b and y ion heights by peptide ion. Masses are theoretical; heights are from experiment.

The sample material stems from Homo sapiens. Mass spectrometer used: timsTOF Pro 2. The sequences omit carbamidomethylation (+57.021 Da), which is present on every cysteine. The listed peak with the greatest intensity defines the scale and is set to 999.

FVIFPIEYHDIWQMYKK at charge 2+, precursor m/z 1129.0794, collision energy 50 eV
247.144	999	b_2
360.228	763	b_3
438.271	719	y_3
507.297	348	b_4
569.312	539	y_4
697.370	752	y_5
717.433	909	b_6
883.449	112	y_6
996.534	651	y_7
1009.539	337	b_8
1111.560	393	y_8
1146.598	618	b_9
1248.619	101	y_9
1261.625	404	b_10
1411.683	314	y_10

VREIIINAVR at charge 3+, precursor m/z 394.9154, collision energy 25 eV
345.224	797	y_3
385.219	336	b_3
459.267	788	y_4
498.303	893	b_4
542.335	999	y_9^2
572.352	596	y_5
611.388	615	b_5
838.515	288	b_7

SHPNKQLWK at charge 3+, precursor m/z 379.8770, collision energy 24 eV
333.192	942	y_2
436.194	704	b_4
446.276	999	y_3
574.335	726	y_4
702.430	613	y_5
816.473	545	y_6

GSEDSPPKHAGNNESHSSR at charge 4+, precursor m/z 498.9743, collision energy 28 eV
243.625	846	y_4^2
349.183	862	y_3
408.683	686	y_7^2
486.242	679	y_4
573.274	450	y_5
589.265	701	b_12^2
598.264	397	y_11^2
702.317	579	y_6
710.837	869	y_13^2
798.363	175	b_8
816.359	999	y_7
930.402	404	y_8
987.424	168	y_9
1058.461	351	y_10
1195.520	488	y_11

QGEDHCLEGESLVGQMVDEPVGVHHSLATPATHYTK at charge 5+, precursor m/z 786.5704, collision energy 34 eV
409.214	999	y_7^2
485.190	692	b_8^2
513.701	803	b_9^2
578.222	370	b_10^2
621.738	719	b_11^2
663.844	363	y_12^2
678.280	384	b_12^2
720.367	356	y_6
727.246	140	b_6
727.814	412	b_13^2
756.325	692	b_14^2
810.418	545	y_15^2
817.420	342	y_7
820.354	245	b_15^2
840.331	314	b_7
908.479	384	y_17^2
918.468	454	y_8
935.409	719	b_17^2
969.373	384	b_8
973.000	845	y_18^2
989.505	161	y_9
992.922	70	b_18^2
1030.513	643	y_19^2
1080.048	789	y_20^2
1102.589	251	y_10
1145.568	797	y_21^2
1155.437	161	b_10
1238.108	503	y_23^2
1355.553	265	b_12
1511.643	168	b_14